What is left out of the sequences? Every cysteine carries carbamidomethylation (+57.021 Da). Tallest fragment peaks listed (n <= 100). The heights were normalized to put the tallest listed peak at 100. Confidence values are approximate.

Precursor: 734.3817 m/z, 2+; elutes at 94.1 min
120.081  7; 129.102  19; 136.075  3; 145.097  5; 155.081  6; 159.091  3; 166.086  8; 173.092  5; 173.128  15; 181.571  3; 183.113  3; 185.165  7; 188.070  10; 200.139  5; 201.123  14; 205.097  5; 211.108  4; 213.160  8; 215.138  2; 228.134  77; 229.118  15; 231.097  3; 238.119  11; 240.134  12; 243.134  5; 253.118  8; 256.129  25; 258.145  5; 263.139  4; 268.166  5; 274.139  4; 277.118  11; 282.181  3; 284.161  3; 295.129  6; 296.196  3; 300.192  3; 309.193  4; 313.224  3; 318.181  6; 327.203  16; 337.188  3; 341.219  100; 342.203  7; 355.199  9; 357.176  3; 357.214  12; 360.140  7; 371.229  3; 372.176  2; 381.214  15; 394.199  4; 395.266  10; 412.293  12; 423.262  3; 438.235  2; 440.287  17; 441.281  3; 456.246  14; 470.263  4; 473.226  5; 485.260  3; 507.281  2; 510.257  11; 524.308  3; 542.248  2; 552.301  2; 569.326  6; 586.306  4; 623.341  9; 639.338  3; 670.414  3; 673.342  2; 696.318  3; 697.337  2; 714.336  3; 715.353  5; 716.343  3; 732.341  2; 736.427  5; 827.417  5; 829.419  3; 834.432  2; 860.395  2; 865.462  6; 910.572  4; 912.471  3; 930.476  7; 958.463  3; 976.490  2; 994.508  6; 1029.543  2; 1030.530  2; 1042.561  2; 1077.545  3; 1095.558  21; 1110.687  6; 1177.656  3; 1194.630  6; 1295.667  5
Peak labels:
m/z 166.086: y1 +F
m/z 253.118: y2 +S
m/z 381.214: y3 +K
m/z 510.257: y4 +E
m/z 623.341: y5 +L
m/z 736.427: y6 +I
m/z 865.462: y7 +E
m/z 994.508: y8 +E
m/z 1095.558: y9 +T
m/z 1194.630: y10 +V
m/z 1295.667: y11 +T
m/z 173.092: b2 +AT
m/z 274.139: b3 +T
m/z 732.341: b7
m/z 976.490: y8-H2O
m/z 1077.545: y9-H2O
m/z 639.338: y11-H2O^2+
m/z 155.081: b2-H2O
m/z 256.129: b3-H2O
m/z 355.199: b4-H2O
m/z 456.246: b5-H2O
m/z 714.336: b7-H2O
m/z 827.417: b8-H2O
m/z 145.097: a2
m/z 360.140: int(TEE)
m/z 371.229: int(LEK)
m/z 372.176: int(EEI)
m/z 473.226: int(TEEI)
m/z 485.260: int(EEIL)
m/z 120.081: F immonium
Likeliest peptide: ATTVTEEILEKSF
Confidence in the match: almost certain, 99%
Precursor error: -1.1 ppm
Share of listed intensity explained: 28%
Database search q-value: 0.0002
Protein match: Heterogeneous nuclear ribonucleoprotein R (HNRNPR, O43390)
Protein positions: 349-361
Protein's organism: Homo sapiens
Measured neutral mass: 1466.749 Da
Order not fixed by the main ion series: A1-T2

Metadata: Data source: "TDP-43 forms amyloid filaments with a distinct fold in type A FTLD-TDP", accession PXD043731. Source organism: Homo sapiens. Proteins were proteolysed with chymotrypsin. Instrument used: Orbitrap Eclipse. Fragmentation used: HCD.